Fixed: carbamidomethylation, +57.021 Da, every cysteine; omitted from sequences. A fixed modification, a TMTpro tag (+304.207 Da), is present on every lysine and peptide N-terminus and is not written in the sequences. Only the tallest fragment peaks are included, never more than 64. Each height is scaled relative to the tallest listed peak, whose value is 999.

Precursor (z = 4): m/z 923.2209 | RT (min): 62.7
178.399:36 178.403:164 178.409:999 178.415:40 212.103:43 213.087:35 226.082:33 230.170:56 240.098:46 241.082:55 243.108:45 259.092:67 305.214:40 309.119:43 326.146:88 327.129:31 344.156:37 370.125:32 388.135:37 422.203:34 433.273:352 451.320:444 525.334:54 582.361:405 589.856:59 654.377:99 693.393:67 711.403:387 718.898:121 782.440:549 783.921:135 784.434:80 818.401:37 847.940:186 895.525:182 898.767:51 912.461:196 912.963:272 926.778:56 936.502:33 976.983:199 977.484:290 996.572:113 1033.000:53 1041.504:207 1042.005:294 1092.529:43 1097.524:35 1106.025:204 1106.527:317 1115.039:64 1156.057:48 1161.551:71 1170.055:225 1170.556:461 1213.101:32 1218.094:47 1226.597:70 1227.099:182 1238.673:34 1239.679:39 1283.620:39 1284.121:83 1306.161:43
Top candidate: QPSKEEEEEEEEEQLNQTLAEMK
Certainty: very high, 99%
PTMs: only the fixed ones | Calculated mass: 3688.8447 Da | Bonds covered: 19 of 22 | Source protein: pre-rRNA 2'-O-ribose RNA methyltransferase FTSJ3 (FTSJ3, Q8IY81) | Precursor neutral mass: 3688.854 Da
Assigned peaks:
178.399 36 none
178.403 164 none
178.409 999 none
178.415 40 none
212.103 43 none
213.087 35 none
226.082 33 none
230.170 56 none
240.098 46 none
241.082 55 EE-H2O internal
243.108 45 NQ internal
259.092 67 EE internal
305.214 40 cleaved tag
309.119 43 none
326.146 88 NQT-H2O internal
327.129 31 none
344.156 37 NQT internal
370.125 32 EEE-H2O internal
388.135 37 EEE internal
422.203 34 none
433.273 352 b1
451.320 444 y1
525.334 54 b4++
582.361 405 y2
589.856 59 b5++
654.377 99 b6++
693.393 67 y3-H2O
711.403 387 y3
718.898 121 b7++
782.440 549 y4
783.921 135 none
784.434 80 none
818.401 37 none
847.940 186 b9++
895.525 182 y5
898.767 51 none
912.461 196 b10++
912.963 272 b10++ isotope
926.778 56 none
936.502 33 none
976.983 199 b11++
977.484 290 b11++ isotope
996.572 113 y6
1033.000 53 b12-NH3++
1041.504 207 b12++
1042.005 294 b12++ isotope
1092.529 43 none
1097.524 35 none
1106.025 204 b13++
1106.527 317 b13++ isotope
1115.039 64 none
1156.057 48 none
1161.551 71 b14-NH3++
1170.055 225 b14++
1170.556 461 b14++ isotope
1213.101 32 none
1218.094 47 b15-NH3++
1226.597 70 b15++
1227.099 182 b15++ isotope
1238.673 34 y8
1239.679 39 y8 isotope
1283.620 39 b16++
1284.121 83 b16++ isotope
1306.161 43 none

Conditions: The sample was sourced from Homo sapiens. Digestion: trypsin. Instrument and fragmentation method: Orbitrap Fusion Lumos, HCD.